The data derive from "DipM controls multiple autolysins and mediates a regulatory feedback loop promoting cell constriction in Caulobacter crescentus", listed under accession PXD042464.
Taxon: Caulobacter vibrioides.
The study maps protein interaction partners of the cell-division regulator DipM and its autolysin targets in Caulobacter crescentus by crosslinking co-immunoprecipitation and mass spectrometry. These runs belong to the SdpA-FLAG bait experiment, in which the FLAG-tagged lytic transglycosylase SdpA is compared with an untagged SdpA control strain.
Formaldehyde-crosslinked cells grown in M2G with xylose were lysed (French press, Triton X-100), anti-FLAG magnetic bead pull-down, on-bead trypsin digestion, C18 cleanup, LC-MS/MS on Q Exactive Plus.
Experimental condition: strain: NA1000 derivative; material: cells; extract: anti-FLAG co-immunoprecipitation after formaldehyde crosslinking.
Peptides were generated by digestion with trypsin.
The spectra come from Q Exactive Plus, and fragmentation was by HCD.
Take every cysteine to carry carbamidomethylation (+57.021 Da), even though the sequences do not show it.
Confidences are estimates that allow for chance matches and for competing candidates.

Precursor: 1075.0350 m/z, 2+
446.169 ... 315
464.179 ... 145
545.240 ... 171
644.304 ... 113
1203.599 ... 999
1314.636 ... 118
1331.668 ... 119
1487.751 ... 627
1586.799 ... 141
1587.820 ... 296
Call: SM[+15.9949]TGAVVGVQPFGGEGLSGTGPK
Match probability: 60%
Annotation: [(1203.599, "y13"), (1487.751, "y16"), (446.169, "b5-H2O"), (545.240, "b6-H2O"), (464.179, "b5"), (1586.799, "y17"), (1331.668, "y14"), (1314.636, "y14-NH3"), (644.304, "b7-H2O")]